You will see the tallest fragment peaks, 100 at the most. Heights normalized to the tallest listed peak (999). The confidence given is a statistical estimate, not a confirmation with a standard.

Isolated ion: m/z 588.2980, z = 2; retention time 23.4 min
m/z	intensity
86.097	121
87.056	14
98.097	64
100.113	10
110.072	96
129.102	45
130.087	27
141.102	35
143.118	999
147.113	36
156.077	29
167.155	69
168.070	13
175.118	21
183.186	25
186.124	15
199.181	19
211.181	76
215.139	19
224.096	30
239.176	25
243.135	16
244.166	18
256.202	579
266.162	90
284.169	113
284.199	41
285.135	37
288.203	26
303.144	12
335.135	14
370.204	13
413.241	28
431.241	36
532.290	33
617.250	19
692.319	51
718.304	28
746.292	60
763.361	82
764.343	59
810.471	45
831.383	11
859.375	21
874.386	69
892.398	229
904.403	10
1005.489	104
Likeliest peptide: (cam)-LLEAC(cam)TFHK, strong
Mods: carbamidomethylation on the N-terminus and carbamidomethylation on C5
Calculated mass: 1174.5805 Da
Precursor error: +0.8 ppm
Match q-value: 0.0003
Stretches of unproven order: none
Annotated peaks: 86.097 -> L/I immonium, 110.072 -> H immonium, 129.102 -> y1-H2O, 130.087 -> y1-NH3, 143.118 -> a1, 147.113 -> y1, 215.139 -> LE-CO internal, 243.135 -> LE internal, 256.202 -> a2, 266.162 -> y2-H2O, 284.169 -> y2, 284.199 -> b2, 285.135 -> FH internal, 413.241 -> b3, 431.241 -> y3, 532.290 -> y4, 692.319 -> y5, 763.361 -> y6, 874.386 -> y7-H2O, 892.398 -> y7, 1005.489 -> y8

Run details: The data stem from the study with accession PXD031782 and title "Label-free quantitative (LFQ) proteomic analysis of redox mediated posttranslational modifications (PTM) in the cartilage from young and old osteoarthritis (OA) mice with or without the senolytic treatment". Organism: Mus musculus. Conditions of this sample: strain: C57BL/6; material: knee joint cartilage; health: osteoarthritis (anterior cruciate ligament transection). Digest: trypsin. The data come from Q Exactive HF.